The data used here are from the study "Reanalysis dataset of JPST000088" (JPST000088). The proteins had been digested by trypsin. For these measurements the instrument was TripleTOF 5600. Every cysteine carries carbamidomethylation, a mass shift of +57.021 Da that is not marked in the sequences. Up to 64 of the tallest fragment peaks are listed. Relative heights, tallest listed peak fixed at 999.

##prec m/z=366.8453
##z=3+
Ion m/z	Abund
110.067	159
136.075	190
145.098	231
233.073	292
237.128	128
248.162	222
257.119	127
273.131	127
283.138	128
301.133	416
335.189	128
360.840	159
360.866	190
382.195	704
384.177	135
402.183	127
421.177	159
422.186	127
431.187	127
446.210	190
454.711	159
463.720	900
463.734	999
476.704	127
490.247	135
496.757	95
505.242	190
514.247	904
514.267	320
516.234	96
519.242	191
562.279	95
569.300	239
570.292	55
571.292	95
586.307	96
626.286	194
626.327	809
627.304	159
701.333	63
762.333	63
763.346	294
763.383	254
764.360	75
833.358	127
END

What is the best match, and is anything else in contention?
ATYHGSFSTK, probability 99%

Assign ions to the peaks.
y2 (248.16), y3 (335.19), y5 (569.30), y6 (626.33), y7 (763.38), y7 2+ (382.20), y8 2+ (463.72), y9 2+ (514.25), b9 2+ (476.70), y8-H2O 2+ (454.71), y9-H2O 2+ (505.24), b8-H2O (833.36), a2 (145.10), parent-H2O 3+ (360.84), internal-YH (301.13), imm(Y) (136.08)

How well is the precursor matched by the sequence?
The computed m/z is 366.8453; the error is therefore -0.1 ppm.

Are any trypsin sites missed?
There are none.

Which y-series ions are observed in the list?
y2, y3, y5, y6, y7, y8 and y9.